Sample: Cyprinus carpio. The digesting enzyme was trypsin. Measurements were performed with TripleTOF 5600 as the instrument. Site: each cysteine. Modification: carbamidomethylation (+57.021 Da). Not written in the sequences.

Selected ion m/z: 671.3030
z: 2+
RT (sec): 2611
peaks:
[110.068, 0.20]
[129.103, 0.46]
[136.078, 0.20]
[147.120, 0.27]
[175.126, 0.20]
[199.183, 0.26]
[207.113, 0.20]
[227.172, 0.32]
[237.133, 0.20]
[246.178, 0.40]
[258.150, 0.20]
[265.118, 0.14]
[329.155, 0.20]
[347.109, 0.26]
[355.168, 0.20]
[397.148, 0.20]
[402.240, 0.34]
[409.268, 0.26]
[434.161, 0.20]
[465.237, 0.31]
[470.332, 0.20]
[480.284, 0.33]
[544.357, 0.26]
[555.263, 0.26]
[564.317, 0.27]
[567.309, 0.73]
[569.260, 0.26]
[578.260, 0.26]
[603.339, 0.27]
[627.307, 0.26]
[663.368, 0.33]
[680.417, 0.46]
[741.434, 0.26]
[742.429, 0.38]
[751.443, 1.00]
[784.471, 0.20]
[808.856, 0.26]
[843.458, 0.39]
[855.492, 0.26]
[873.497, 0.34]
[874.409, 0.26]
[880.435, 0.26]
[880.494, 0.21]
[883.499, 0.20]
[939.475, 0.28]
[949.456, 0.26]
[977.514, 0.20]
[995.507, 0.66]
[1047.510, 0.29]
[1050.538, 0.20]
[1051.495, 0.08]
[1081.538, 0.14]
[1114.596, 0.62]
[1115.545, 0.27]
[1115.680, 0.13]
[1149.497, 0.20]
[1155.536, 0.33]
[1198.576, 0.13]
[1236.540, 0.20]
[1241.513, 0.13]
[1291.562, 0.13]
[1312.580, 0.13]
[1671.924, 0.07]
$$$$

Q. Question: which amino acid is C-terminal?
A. It is lysine (K).

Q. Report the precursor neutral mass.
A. 1340.591 Da, which is the difference m/z − 1.00728 multiplied by 2.

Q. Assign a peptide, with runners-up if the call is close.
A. DACDEALSAYVK
ID confidence: 99%
Next best: none in contention

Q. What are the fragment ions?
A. 751.443 [y7] | 567.309 [y5] | 995.507 [y9] | 129.103 [y1-H2O] | 246.178 [y2] | 480.284 [y4] | 1155.536 [y10] | 663.368 [y6-NH3] | 347.109 [b3] | 569.260 [y10-H2O^2] | 578.260 [y10^2] | 880.494 [y8] | 136.078 [immonium Y]

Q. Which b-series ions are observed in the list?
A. b3.